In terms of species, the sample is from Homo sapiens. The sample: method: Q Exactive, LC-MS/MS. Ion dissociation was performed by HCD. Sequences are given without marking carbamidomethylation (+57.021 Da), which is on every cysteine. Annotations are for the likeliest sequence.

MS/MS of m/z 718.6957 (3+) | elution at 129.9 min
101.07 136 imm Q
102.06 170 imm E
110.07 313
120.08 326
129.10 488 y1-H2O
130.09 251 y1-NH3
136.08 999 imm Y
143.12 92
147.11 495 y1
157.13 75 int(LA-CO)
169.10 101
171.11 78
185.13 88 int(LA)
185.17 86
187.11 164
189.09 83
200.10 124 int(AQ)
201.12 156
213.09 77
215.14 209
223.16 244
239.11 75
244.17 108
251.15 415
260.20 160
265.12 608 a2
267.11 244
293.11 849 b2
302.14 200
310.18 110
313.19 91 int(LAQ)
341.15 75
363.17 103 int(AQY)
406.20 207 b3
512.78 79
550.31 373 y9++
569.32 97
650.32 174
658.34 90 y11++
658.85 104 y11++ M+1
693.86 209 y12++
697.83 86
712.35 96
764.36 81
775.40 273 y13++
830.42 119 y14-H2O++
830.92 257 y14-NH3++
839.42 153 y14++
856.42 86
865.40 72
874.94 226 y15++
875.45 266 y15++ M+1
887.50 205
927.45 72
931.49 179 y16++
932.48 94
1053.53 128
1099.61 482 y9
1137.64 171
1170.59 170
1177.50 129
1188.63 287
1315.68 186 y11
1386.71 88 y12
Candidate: YELAQYASEPSEQELLRK
Conf.: 0.90
PTMs: none | Elemental formula: C95H148N24O33 | Calculated monoisotopic mass: 2153.0641 Da | Share of listed intensity explained: 59% | Cleavages seen: 8 of 17 | Taxon: Homo sapiens | Residues the ladder does not order: Y1-E2, S8-E9, P10-R17